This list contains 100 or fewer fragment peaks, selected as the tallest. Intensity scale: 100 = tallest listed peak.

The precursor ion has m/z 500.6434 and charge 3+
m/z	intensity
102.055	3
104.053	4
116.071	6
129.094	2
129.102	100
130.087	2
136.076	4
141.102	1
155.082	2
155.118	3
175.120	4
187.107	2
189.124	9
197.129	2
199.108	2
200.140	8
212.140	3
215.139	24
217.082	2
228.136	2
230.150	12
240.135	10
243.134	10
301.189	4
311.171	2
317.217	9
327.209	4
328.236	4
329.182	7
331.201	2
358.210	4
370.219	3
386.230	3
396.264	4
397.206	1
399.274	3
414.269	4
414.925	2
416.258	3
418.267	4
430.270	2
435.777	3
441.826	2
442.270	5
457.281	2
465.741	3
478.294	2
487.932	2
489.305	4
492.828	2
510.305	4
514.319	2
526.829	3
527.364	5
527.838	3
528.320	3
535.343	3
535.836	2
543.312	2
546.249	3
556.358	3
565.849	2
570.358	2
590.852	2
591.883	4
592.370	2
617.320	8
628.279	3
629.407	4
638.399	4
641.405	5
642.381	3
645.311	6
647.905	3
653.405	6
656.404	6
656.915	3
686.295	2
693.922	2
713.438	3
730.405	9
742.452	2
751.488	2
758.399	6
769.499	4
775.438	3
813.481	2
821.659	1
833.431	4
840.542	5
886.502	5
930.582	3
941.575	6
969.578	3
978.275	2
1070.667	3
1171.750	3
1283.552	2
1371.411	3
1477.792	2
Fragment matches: 189.124 -> y2 +LG, 317.217 -> y3 +K, 418.267 -> y4 +T, 489.305 -> y5 +A, 430.270 -> y8^2+ +KEL, 629.407 -> y12^2+, 693.922 -> y13^2+ +E, 243.134 -> b2 +LE, 442.270 -> b4 +KA, 570.358 -> b5 +K, 641.405 -> b6 +A, 769.499 -> b7 +K, 656.404 -> b12^2+, 751.488 -> b7-H2O, 215.139 -> a2, 102.055 -> imm(E)
First choice: LEKAKAKELATKLG
Estimated confidence: near certain
Modified residues: none | Calculated monoisotopic mass: 1498.9083 Da | Intensity explained: 20% | Bond coverage: 10 of 13 | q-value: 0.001 | Species: Homo sapiens | Residues the ladder does not order: K3-A4, E8-L9, L13-G14

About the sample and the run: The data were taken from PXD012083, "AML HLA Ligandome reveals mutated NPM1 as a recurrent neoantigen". Sample organism: Homo sapiens. The peptides were analyzed without enzymatic digestion. The method of fragmentation was HCD.